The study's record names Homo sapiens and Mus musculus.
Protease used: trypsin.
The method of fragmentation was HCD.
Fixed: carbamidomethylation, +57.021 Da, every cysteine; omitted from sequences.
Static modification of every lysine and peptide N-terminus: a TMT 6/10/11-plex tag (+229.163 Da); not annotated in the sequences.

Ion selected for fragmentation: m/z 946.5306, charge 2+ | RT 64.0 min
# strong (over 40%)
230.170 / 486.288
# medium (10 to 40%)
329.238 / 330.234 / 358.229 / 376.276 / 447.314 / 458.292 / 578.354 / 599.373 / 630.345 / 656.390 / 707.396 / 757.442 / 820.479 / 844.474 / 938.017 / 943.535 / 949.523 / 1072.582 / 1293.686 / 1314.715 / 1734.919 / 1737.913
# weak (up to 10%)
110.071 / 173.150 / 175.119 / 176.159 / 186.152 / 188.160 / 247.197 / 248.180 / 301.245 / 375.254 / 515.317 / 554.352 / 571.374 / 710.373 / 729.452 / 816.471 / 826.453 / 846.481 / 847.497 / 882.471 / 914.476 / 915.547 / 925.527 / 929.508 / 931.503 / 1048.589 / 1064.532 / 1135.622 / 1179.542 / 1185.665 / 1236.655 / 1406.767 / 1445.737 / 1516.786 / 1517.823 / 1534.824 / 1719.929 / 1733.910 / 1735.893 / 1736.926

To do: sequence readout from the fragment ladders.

Precursor m/z 946.5306, charge 2+, neutral mass 1891.047 Da.

y ladder, starting at 19.018 for water plus a proton, read from the C-terminus:
y1 376.276: +357.258 = K(+229.16)
y2 447.314: +71.038 = A
y3 578.354: +131.040 = M
y4 707.396: +129.042 = E
y5 820.479: +113.083 = L/I
y6 949.523: +129.044 = E
y7 1048.589: +99.066 = V
y8 1135.622: +87.033 = S
y9 1236.655: +101.033 = T
y10 1293.686: +57.031 = G
y11 1406.767: +113.081 = L/I
y12 1534.824: +128.057 = Q
MH+ exceeds the last y ion by 357.23, corresponding to Q with the terminal +229.16

b-ion ladder, read starting at the N-terminus, from a single proton (1.007):
b1 358.229: +357.222 = Q with the terminal +229.16
b2 486.288: +128.059 = Q
b3 599.373: +113.085 = L/I
b4 656.390: +57.017 = G
b5 757.442: +101.052 = T
b6 844.474: +87.032 = S
b7 943.535: +99.061 = V
b8 1072.582: +129.047 = E
b9 1185.665: +113.083 = L/I
b10 1314.715: +129.050 = E
b11 1445.737: +131.022 = M
b12 1516.786: +71.049 = A
What is left from the last b ion to MH+ less water: 357.26 = K(+229.16)

Match: QQLGTSVELEMAK, calculated mass 1891.049 Da. Caveat: nothing in these steps tells L from I.

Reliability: high
Peak annotations: tag ion at 230.170, a1 at 330.234, b1 at 358.229, y1 at 376.276, y2 at 447.314, a2 at 458.292, b2 at 486.288, a3 at 571.374, y3 at 578.354, b3 at 599.373, b4 at 656.390, y4 at 707.396, b5 at 757.442, a6 at 816.471, y5 at 820.479, b6-H2O at 826.453, b6 at 844.474, a7 at 915.547, b7-H2O at 925.527, y6-H2O at 931.503, prec-NH3++ at 938.017, b7 at 943.535, y6 at 949.523, y7 at 1048.589, b8 at 1072.582, y8 at 1135.622, b9 at 1185.665, y9 at 1236.655, y10 at 1293.686, b10 at 1314.715, y11 at 1406.767, b11 at 1445.737, b12 at 1516.786, y12-NH3 at 1517.823, y12 at 1534.824